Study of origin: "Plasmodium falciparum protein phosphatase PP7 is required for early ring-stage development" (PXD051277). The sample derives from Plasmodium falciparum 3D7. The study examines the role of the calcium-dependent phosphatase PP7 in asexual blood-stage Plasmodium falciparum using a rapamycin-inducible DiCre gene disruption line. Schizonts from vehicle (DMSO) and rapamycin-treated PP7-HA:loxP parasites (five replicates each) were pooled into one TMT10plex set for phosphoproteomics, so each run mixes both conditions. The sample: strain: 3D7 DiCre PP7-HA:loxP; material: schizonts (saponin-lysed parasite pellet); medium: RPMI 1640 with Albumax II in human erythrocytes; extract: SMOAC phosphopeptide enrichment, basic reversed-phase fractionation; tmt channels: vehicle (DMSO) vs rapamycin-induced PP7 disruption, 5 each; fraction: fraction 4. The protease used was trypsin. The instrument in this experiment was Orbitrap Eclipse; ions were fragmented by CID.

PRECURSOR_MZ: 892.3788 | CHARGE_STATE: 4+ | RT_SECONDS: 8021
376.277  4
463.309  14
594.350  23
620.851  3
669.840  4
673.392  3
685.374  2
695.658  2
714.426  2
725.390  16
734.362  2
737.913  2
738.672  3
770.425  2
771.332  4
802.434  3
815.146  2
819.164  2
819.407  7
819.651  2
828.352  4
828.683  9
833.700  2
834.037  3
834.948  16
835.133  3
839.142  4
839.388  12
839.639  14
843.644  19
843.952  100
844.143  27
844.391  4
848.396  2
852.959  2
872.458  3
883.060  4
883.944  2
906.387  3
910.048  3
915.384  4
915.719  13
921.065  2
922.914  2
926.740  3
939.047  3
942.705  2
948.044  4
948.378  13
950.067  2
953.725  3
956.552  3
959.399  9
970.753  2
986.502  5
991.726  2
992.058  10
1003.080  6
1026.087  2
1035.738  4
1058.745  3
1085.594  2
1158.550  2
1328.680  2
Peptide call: [TMT6plex]-LEEIIEENES[Phospho]HT[Phospho]ERT[Phospho]EGDNFMMSK[TMT6plex] [95%]
Mods: a TMT 6/10/11-plex tag on the N-terminus, phosphorylation on S10, phosphorylation on T12, phosphorylation on T15 and a TMT 6/10/11-plex tag on K24
Calculated monoisotopic mass: 3565.4838 Da
Backbone bonds with an ion: 11 of 23
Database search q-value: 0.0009
Protein: Uncharacterized protein (PF3D7_1227700, Q8I5E1)
Location: 201-224
Taxon: Plasmodium falciparum
Peaks accounted for: y1 = 376.277, y2 = 463.309, y3 = 594.350, b4 = 714.426, y4 = 725.390, y5 = 872.458, b13-H3PO4++ = 922.914, b20+++ = 948.044, b6 = 956.552, y6 = 986.502, b21+++ = 991.726, b7 = 1085.594, y8 = 1158.550, b9 = 1328.680